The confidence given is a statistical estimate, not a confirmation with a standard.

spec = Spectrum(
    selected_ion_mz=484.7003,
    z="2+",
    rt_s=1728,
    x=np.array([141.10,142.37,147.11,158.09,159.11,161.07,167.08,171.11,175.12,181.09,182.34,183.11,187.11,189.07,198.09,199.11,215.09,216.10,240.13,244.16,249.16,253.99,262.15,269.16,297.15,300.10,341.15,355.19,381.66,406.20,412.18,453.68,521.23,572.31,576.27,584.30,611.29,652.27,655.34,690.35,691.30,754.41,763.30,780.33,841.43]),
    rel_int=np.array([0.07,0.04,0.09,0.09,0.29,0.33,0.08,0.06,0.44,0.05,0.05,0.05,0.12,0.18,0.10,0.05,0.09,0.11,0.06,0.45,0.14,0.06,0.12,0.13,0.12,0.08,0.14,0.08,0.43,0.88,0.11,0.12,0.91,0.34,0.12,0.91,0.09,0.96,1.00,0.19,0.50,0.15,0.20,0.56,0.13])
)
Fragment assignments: y1 +R = 175.12; y2 +S = 262.15; y4 +GS = 406.20; y5 +D = 521.23; y6 +M = 652.27; y7 +Q = 780.33; y1-NH3 = 158.09; y7-NH3 = 763.30; y7-H2O^2 = 381.66; a2 = 161.07
Match: GMQMDGSSR (99%)
Modifications: none | Calculated monoisotopic mass: 967.3852 Da | Mass error: +0.9 ppm | Order not fixed by the main ion series: G1-M2, G6-S7
Probably co-isolated: GASVAPNEPK, 2+, precursor 485.25. Ions: y1 = 147.11; b3 = 216.10; y2 = 244.16; y5 = 584.30; y6 = 655.34; y7 = 754.41

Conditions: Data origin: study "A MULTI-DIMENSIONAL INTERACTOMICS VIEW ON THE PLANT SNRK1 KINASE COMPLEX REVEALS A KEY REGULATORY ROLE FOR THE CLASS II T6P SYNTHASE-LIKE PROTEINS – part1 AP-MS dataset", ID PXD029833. The sample was prepared from Arabidopsis thaliana. Digestion: trypsin.